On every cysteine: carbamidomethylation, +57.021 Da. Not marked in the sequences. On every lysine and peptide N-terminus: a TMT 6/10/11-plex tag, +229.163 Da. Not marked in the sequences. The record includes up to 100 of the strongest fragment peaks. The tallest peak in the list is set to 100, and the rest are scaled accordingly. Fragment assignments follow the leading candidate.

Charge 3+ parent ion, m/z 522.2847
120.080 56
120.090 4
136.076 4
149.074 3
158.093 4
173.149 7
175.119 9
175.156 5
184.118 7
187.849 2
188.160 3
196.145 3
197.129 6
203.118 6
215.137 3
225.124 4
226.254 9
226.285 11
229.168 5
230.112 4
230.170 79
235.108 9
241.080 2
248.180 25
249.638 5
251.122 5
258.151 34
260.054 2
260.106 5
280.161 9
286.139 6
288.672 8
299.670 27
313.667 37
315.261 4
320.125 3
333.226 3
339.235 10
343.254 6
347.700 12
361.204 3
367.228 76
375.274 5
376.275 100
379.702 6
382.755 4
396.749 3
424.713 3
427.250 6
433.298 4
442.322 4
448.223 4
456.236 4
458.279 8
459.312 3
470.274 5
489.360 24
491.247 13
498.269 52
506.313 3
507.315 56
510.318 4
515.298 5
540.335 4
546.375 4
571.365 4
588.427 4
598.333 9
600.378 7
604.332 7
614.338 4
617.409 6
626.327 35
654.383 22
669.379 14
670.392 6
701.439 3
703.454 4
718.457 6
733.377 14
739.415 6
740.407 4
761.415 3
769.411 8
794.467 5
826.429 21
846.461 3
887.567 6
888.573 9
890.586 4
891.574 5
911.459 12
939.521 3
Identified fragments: y1 +K at 376.275, y2 +M at 507.315, y3 +F at 654.383, y4 +D at 769.411, y5 +G at 826.429, y6 +L at 939.521, b1 +H at 367.228, b1 2+ at 184.118, b2 +M at 498.269, b2 2+ at 249.638, b3 +Q at 626.327, b3 2+ at 313.667, b4 +L at 739.415, b6 +GD at 911.459, b6 2+ at 456.236, b4-H2O 2+ at 361.204, a1 at 339.235, a2 at 470.274, a3 at 598.333, int(MQ) at 260.106, int(LGD) at 286.139, int(GDF) at 320.125, imm F at 120.080, whole tag at 230.170
Leading candidate: HMQLGDFMK
ID confidence: very strong
PTMs: only the fixed ones
Chemical formula: C64[13C]8H115N15[15N]2O17S2
Theoretical neutral mass: 1563.8307 Da
Share of listed intensity explained: 58%
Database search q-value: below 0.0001

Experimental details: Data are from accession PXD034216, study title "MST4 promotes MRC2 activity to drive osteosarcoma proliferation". This one is from Homo sapiens. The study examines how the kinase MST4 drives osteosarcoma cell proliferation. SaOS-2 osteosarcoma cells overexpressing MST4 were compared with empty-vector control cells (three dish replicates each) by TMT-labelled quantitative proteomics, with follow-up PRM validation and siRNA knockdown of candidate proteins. Sample conditions: strain: SaOS-2; material: osteosarcoma cells; tmt mix: MST4 overexpression and empty vector control, three replicates each. Proteins were subjected to digestion with trypsin. Fragmentation: HCD; instrument: Orbitrap Fusion.